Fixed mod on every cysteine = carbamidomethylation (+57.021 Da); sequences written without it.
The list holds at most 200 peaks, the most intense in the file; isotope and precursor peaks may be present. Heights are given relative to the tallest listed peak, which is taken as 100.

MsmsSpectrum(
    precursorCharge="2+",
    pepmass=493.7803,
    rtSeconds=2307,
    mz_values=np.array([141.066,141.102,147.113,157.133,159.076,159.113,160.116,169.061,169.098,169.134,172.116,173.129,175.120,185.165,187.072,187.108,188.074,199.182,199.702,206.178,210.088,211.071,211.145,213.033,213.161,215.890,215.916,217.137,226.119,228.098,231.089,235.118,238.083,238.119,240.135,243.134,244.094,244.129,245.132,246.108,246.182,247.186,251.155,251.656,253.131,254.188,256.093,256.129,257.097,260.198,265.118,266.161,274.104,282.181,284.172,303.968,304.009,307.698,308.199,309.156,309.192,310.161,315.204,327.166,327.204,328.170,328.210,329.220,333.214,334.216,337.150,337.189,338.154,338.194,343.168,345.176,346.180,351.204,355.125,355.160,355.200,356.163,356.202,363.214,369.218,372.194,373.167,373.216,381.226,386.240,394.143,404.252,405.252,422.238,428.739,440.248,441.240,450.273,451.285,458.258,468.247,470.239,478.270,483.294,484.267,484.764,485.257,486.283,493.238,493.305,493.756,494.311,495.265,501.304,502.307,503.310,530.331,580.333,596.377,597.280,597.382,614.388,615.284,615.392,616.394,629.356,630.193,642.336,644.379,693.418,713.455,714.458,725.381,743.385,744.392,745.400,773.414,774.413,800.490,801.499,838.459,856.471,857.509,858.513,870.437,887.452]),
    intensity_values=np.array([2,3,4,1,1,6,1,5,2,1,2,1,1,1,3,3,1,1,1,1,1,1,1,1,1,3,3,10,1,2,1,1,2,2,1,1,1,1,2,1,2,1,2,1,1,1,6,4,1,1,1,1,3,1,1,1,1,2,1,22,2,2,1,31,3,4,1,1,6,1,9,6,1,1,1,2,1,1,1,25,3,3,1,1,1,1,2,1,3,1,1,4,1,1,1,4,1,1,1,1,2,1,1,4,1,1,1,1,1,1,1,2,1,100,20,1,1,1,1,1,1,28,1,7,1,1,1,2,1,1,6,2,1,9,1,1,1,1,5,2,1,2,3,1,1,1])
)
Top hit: EGSVIPASVK - very high, 99%
Matched intensity: 62%
Backbone bonds with an ion: 9 of 9
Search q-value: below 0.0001
Neutral mass: 985.546 Da
Explained peaks:
PA-CO internal	141.10
y(1)+	147.11
a(2)+	159.08
SV-CO internal	159.11
SV-CO internal 13C	160.12
b(2)-H2O+	169.06
PA internal	169.10
VI-CO internal	185.17
b(2)+	187.07
SV internal	187.11
b(2)+ 13C	188.07
IP internal	211.15
VI internal	213.16
GSV-H2O internal	226.12
PAS-H2O internal	238.12
GSV internal	244.13
a(3)+	246.11
y(2)+	246.18
y(2)+ 13C	247.19
y(5)++	251.16
y(5)++ 13C	251.66
b(3)-H2O+	256.09
PAS internal	256.13
b(3)-H2O+ 13C	257.10
b(3)+	274.10
IPA internal	282.18
y(6)++	307.70
y(6)++ 13C	308.20
y(3)-H2O+	315.20
y(3)+	333.21
y(3)+ 13C	334.22
b(4)-H2O+	355.16
PASV internal	355.20
b(4)-H2O+ 13C	356.16
PASV internal 13C	356.20
y(4)-H2O+	386.24
y(4)+	404.25
y(4)+ 13C	405.25
b(5)-H2O+	468.25
y(5)-H2O+	483.29
y(5)+	501.30
y(5)+ 13C	502.31
y(5)+ 13C2	503.31
y(6)-H2O+	596.38
y(6)-H2O+ 13C	597.38
y(6)+	614.39
y(6)+ 13C	615.39
y(6)+ 13C2	616.39
y(7)+	713.46
y(7)+ 13C	714.46
y(8)+	800.49
y(8)+ 13C	801.50
y(9)+	857.51
y(9)+ 13C	858.51
Looks chimeric with: MLTFNPHK, 2+, precursor 494.26. Ions: b(2)+ 245.13, y(2)+ 284.17, b(3)+ 346.18, y(3)+ 381.23, y(4)+ 495.27, y(5)+ 642.34, y(6)+ 743.39, y(7)+ 856.47

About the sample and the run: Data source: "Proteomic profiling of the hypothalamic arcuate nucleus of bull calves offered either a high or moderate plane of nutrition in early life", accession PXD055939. The sample is from Bos taurus. Protein cleavage by trypsin. The instrument in this experiment was Q Exactive HF; ions were fragmented by HCD.